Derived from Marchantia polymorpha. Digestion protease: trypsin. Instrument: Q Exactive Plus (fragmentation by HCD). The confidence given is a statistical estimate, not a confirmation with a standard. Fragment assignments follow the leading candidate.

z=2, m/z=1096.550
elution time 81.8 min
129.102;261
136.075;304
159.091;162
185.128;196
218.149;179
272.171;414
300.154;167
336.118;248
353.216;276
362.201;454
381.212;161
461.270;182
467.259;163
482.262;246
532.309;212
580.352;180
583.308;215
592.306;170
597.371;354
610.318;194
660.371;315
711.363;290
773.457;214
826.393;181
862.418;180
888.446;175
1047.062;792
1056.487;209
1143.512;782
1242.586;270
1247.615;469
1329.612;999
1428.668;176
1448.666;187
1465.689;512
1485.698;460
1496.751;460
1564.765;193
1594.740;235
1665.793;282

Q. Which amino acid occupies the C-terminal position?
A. K (lysine).

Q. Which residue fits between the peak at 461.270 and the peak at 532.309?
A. gap=71.039; residue=alanine (A); residue mass=71.037

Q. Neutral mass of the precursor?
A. The neutral mass is 2191.085 Da, from (m/z − 1.00728) × 2.

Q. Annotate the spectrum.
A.
- y(2)+, 218.149
- y(4)+, 362.201
- y(5)+, 461.270
- y(6)+, 532.309
- y(8)+, 660.371
- y(9)+, 773.457
- y(14)+, 1247.615
- y(15)+, 1465.689
- y(16)+, 1564.765
- y(17)+, 1665.793
- b(3)+, 300.154
- y(1)-H2O+, 129.102
- y(15)-NH3+, 1448.666
- b(4)-H2O+, 381.212
- b(6)-H2O+, 610.318
- immonium W, 159.091

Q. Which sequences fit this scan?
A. ELGVQTVW[Dioxidation]GSNTDIGAAVGSAK [0.90]

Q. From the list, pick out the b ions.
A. b3.

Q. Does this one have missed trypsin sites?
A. Count: 0.